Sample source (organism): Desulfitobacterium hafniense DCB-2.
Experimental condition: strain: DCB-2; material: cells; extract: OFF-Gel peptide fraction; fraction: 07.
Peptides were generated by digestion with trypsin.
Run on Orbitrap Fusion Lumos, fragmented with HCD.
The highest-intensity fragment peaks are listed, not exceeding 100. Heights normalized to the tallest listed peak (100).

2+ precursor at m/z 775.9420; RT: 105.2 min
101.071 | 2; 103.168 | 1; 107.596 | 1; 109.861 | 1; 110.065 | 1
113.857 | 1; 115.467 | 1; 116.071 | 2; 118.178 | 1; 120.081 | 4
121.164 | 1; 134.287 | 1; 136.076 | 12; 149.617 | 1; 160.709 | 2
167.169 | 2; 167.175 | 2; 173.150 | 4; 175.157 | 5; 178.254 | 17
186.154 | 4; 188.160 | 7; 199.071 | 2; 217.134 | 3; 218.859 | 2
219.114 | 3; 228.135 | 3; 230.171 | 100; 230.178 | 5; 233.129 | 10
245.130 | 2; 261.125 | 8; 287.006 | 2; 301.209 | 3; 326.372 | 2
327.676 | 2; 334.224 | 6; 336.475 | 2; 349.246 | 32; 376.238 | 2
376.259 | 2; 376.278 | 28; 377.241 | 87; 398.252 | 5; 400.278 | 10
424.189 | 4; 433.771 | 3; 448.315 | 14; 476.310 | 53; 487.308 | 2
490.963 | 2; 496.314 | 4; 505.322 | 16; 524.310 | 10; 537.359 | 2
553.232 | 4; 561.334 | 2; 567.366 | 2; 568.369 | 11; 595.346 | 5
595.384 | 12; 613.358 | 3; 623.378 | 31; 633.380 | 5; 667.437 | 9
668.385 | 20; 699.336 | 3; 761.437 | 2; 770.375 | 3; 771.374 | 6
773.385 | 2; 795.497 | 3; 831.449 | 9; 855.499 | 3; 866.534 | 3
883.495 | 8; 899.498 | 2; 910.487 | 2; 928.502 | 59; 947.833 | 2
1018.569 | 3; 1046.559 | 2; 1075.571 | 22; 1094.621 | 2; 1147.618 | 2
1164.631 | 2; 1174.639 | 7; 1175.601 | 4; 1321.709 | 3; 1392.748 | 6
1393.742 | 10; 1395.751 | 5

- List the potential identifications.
  [TMT6plex]-FVFPYYEK[TMT6plex]
Match probability: 99%
Lower-ranked matches: none close

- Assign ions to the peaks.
  230.17 cleaved tag | 377.24 b1 | 928.50 y5 | 476.31 b2 | 349.25 a1 | 623.38 b3 | 376.28 y1 | 1075.57 y6 | 668.39 y3 | 505.32 y2 | 448.32 a2 | 595.38 a3 | 136.08 imm(Y) | 233.13 int(PY-CO) | 831.45 y4 | 883.50 b5 | 261.13 int(PY) | 1174.64 y7 | 120.08 imm(F) | 424.19 int(PYY) | 1175.60 b7 | 553.23 int(PYYE) | 855.50 a5 | 1018.57 a6 | 217.13 int(FP-CO) | 910.49 y5-H2O | 1046.56 b6 | 487.31 y2-H2O | 245.13 int(FP)

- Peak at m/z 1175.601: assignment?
  The ion b7 accounts for m/z 1175.601: the first 7 residues (FVFPYYE), charge 1+.

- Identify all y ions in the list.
  y1, y2, y3, y4, y5, y6 and y7.